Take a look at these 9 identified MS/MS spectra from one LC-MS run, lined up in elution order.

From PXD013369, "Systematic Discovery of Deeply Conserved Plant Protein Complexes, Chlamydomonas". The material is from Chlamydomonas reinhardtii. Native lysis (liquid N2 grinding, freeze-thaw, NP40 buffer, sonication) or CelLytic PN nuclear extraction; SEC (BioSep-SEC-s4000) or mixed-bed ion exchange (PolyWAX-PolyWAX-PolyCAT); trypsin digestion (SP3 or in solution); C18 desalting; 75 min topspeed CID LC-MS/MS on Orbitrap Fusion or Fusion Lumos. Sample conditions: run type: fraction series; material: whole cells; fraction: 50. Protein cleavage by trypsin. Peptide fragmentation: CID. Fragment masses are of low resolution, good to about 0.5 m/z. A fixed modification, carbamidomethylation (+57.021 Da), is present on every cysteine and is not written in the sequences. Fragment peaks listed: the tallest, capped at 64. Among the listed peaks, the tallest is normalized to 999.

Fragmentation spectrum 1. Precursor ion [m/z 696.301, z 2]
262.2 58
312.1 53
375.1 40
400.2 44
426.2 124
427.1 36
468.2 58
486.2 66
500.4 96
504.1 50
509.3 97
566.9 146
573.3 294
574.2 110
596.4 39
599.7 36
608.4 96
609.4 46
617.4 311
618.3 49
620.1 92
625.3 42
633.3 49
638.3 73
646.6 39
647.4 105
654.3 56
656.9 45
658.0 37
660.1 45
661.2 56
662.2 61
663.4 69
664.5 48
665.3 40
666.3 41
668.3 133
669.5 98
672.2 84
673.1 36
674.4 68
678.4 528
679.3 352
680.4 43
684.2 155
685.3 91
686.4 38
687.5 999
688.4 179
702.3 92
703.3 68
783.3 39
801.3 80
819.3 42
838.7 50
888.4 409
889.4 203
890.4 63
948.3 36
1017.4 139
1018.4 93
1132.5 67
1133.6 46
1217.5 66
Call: GTTDEWEFNHR
Estimated probability: 99%
Could also be: none found
Elemental formula: C60H82N18O21; Observed mass: 1390.587 Da
Labelled peaks: 312.1 y2, 375.1 b4, 426.2 y3, 427.1 y3 13C, 486.2 b5-H2O, 500.4 y7-H2O 2+, 504.1 b5, 509.3 y7 2+, 566.9 y8 2+, 573.3 y4, 574.2 y4 13C, 608.4 y9-H2O 2+, 617.4 y9 2+, 668.3 y10 2+, 672.2 b6-H2O, 673.1 b6-H2O 13C, 687.5 precursor-H2O 2+, 702.3 y5, 801.3 b7-H2O, 819.3 b7, 888.4 y6, 889.4 y6 13C, 948.3 b8-H2O, 1017.4 y7, 1018.4 y7 13C, 1132.5 y8, 1133.6 y8 13C, 1217.5 b10

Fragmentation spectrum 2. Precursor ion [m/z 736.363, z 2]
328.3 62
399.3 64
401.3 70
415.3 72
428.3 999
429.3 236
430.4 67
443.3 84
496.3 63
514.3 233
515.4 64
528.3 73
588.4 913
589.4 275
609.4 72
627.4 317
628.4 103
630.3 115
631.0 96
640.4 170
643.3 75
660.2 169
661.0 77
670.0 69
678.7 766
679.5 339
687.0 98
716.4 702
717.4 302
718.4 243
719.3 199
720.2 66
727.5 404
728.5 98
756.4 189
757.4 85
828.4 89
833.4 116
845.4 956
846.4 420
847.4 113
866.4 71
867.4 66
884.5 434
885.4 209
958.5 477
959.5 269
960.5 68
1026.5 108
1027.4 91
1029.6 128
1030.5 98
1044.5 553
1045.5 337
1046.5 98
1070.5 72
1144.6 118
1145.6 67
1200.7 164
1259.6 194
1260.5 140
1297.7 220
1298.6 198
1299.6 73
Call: VLDDALEQCPGVR
Estimated probability: 99%
Could also be: none found
Elemental formula: C61H102N18O22S; Observed mass: 1470.711 Da
Labelled peaks: 328.3 b3, 415.3 a4, 428.3 y4, 429.3 y4 13C, 443.3 b4, 496.3 b5-H2O, 514.3 b5, 588.4 y5, 589.4 y5 13C, 609.4 b6-H2O, 627.4 b6, 628.4 b6 13C, 630.3 y11 2+, 687.0 y12 2+, 716.4 y6, 717.4 y6 13C, 727.5 precursor-H2O 2+, 756.4 b7, 757.4 b7 13C, 828.4 y7-NH3, 845.4 y7, 846.4 y7 13C, 866.4 b8-H2O, 884.5 b8, 885.4 b8 13C, 958.5 y8, 959.5 y8 13C, 1026.5 b9-H2O, 1029.6 y9, 1030.5 y9 13C, 1044.5 b9, 1045.5 b9 13C, 1144.6 y10, 1145.6 y10 13C, 1259.6 y11, 1260.5 y11 13C, 1297.7 b12, 1298.6 b12 13C

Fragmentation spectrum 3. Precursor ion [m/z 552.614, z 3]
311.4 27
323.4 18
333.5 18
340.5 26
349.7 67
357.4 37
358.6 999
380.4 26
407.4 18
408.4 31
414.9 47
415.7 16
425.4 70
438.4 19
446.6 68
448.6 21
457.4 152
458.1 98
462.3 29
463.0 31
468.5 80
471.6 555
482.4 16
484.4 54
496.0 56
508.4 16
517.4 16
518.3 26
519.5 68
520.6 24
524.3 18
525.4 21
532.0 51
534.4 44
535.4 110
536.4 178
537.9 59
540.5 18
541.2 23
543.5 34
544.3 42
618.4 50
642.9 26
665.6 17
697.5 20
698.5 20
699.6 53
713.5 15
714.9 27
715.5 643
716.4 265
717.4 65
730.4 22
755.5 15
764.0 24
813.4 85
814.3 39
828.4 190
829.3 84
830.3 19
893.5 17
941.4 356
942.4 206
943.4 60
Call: KPEGWDDIPATIADK
Estimated probability: 99%
Could also be: none found
Elemental formula: C74H114N18O25; Observed mass: 1654.820 Da
Labelled peaks: 358.6 y7 2+, 471.6 b8 2+, 618.4 y6, 715.5 y7, 716.4 y7 13C, 828.4 b7 or y8, 941.4 b8, 942.4 b8 13C

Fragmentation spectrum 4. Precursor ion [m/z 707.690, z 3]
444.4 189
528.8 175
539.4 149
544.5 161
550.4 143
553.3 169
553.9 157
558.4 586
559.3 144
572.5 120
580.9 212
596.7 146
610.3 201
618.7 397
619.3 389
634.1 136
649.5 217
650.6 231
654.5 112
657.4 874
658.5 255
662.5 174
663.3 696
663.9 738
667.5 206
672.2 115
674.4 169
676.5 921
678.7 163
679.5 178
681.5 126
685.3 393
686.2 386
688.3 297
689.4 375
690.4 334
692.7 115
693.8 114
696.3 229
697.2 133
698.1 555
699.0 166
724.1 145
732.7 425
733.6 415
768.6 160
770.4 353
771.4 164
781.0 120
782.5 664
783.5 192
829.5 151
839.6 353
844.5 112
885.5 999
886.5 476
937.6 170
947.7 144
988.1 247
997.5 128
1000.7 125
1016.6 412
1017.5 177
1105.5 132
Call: KKVEEDDNFMDLVNPVTK
Estimated probability: 99%
Could also be: none found
Elemental formula: C92H149N23O32S; Observed mass: 2120.048 Da
Labelled peaks: 444.4 y4, 544.5 b9-H2O 2+, 553.3 b9 2+, 558.4 y5, 559.3 y5 13C, 618.7 b10 2+, 657.4 y6, 658.5 y6 13C, 667.5 b11-H2O 2+, 676.5 b11 2+, 732.7 b12 2+, 770.4 y7, 771.4 y7 13C, 782.5 b13 2+, 839.6 b14 2+, 844.5 b7, 885.5 y8, 886.5 y8 13C, 937.6 b16 2+, 988.1 b17 2+ or y17-H2O 2+, 1016.6 y9, 1017.5 y9 13C, 1105.5 b9

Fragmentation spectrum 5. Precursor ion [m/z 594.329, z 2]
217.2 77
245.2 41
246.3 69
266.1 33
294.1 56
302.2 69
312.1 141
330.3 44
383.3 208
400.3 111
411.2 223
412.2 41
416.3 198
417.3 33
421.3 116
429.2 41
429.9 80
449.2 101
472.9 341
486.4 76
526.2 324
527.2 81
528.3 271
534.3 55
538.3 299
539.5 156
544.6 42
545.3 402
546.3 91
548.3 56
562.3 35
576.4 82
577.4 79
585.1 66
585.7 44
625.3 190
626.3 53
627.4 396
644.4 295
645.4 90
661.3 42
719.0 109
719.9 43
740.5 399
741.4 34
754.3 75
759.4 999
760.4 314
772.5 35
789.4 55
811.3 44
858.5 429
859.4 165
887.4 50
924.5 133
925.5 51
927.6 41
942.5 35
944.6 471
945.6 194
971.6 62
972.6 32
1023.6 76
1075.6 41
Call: ESIVDVEGIVK
Estimated probability: 99%
Could also be: none found
Elemental formula: C52H90N12O19; Observed mass: 1186.643 Da
Labelled peaks: 246.3 y2, 302.2 a3, 312.1 b3-H2O, 330.3 b3, 411.2 b4-H2O, 416.3 y4, 417.3 y4 13C, 429.2 b4, 429.9 y8 2+, 486.4 y9 2+, 526.2 b5-H2O, 527.2 b5-H2O 13C, 528.3 y5-NH3, 545.3 y5, 546.3 y5 13C, 625.3 b6-H2O, 627.4 y6-NH3, 644.4 y6, 645.4 y6 13C, 754.3 b7-H2O, 759.4 y7, 760.4 y7 13C, 772.5 b7, 811.3 b8-H2O, 858.5 y8, 859.4 y8 13C, 924.5 b9-H2O, 925.5 b9-H2O 13C, 942.5 b9, 971.6 y9, 972.6 y9 13C, 1023.6 b10-H2O

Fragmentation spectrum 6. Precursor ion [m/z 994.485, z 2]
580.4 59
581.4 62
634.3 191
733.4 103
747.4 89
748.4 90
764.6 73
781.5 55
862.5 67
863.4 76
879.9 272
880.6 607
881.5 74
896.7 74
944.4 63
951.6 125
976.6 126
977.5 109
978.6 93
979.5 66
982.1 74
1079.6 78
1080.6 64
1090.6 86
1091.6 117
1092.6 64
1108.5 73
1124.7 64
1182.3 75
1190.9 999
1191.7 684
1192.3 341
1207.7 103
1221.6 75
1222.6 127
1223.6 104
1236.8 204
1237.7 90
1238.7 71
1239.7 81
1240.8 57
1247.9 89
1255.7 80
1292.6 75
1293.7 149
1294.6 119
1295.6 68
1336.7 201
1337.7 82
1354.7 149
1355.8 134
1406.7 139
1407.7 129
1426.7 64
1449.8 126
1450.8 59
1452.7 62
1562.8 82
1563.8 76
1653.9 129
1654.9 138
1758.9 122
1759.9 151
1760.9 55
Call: FDYIIEQQAFVDIDSGK
Estimated probability: 99%
Could also be: none found
Elemental formula: C91H134N20O30; Observed mass: 1986.955 Da
Labelled peaks: 634.3 y6 or b5-H2O, 733.4 y7, 781.5 b6, 862.5 y8-H2O, 880.6 y8, 951.6 y9, 1079.6 y10, 1090.6 b9-H2O, 1091.6 b9-NH3, 1092.6 b9-NH3 13C, 1108.5 b9, 1207.7 y11, 1255.7 b10, 1336.7 y12, 1354.7 b11, 1355.8 b11 13C, 1449.8 y13, 1450.8 y13 13C, 1452.7 b12-NH3, 1562.8 y14, 1563.8 y14 13C

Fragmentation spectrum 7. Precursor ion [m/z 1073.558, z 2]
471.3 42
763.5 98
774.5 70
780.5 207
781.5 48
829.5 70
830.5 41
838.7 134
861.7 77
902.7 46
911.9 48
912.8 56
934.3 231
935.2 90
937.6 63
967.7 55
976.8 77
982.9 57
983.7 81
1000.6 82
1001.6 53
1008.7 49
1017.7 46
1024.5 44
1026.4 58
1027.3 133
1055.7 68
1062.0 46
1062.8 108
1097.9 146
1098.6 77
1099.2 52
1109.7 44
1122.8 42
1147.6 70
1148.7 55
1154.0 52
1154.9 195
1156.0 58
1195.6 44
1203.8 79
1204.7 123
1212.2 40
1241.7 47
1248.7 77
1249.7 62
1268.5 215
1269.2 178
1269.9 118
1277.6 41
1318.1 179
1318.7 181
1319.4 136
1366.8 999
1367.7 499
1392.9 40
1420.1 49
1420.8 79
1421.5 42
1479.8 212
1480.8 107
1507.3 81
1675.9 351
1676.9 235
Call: VNEQPVLPFNAYGTLAWAR
Estimated probability: 99%
Could also be: none found
Elemental formula: C100H148N26O27; Observed mass: 2145.101 Da
Labelled peaks: 471.3 b4, 763.5 b7-NH3, 774.5 y7, 780.5 b7, 781.5 b7 13C, 829.5 y15-H2O 2+, 838.7 y15 2+, 902.7 y16 2+, 937.6 y8, 1008.7 y9, 1269.9 y11, 1366.8 y12, 1367.7 y12 13C, 1479.8 y13, 1480.8 y13 13C, 1675.9 y15, 1676.9 y15 13C

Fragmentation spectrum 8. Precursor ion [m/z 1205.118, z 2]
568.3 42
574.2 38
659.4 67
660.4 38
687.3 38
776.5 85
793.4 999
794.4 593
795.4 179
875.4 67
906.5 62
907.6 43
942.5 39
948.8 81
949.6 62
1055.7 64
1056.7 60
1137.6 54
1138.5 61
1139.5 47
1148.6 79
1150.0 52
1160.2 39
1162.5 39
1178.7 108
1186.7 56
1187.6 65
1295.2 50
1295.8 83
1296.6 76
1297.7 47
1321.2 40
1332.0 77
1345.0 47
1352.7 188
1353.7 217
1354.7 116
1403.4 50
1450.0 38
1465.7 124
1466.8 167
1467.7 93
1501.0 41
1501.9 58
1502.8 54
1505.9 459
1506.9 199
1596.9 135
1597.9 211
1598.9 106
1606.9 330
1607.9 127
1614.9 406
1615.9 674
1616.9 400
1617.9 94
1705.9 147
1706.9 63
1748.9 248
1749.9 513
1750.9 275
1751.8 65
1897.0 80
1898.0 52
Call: QEADFIVTPLFTTAVTDASGVAR
Estimated probability: 90%
Could also be: none found
Elemental formula: C107H169N27O36; Observed mass: 2408.221 Da
Labelled peaks: 574.2 b5-NH3, 687.3 b6-NH3, 776.5 y8, 875.4 y9, 1148.6 y12, 1295.8 y13, 1296.6 y13 13C, 1505.9 y15, 1506.9 y15 13C, 1606.9 y16, 1607.9 y16 13C, 1615.9 b15-H2O, 1616.9 b15-H2O 13C, 1705.9 y17

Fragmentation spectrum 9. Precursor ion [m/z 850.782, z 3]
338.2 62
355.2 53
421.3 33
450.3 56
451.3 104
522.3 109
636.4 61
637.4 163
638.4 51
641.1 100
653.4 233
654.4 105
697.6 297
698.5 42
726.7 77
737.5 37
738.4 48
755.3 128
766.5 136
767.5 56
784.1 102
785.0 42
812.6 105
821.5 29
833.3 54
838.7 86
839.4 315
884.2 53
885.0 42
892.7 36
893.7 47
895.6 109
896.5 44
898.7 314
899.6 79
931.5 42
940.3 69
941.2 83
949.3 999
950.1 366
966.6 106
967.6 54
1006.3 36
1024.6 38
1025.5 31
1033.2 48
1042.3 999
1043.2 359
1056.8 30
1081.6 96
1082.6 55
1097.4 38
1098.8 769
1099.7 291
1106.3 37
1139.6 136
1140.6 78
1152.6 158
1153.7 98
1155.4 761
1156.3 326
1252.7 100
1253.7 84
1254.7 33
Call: QLILWTTADDLKADAEIMTVFR
Estimated probability: 99%
Could also be: none found
Elemental formula: C115H184N28O35S; Observed mass: 2549.324 Da
Labelled peaks: 338.2 b3-NH3, 355.2 b3, 421.3 y3, 450.3 b4-H2O, 451.3 b4-NH3, 522.3 y4, 637.4 b5-NH3, 638.4 b5-NH3 13C, 641.1 y11 2+, 653.4 y5, 697.6 y12 2+, 737.5 b6-H2O, 738.4 b6-NH3, 755.3 y13 2+, 766.5 y6, 767.5 y6 13C, 784.1 b14-H2O 2+, 812.6 y14 2+, 895.6 y7, 896.5 y7 13C, 898.7 y16 2+, 949.3 y17 2+, 966.6 y8, 967.6 y8 13C, 1024.6 b9-H2O, 1042.3 y18 2+, 1081.6 y9, 1082.6 y9 13C, 1098.8 y19 2+, 1139.6 b10-H2O, 1152.6 y10, 1153.7 y10 13C, 1155.4 y20 2+, 1252.7 b11-H2O, 1253.7 b11-H2O 13C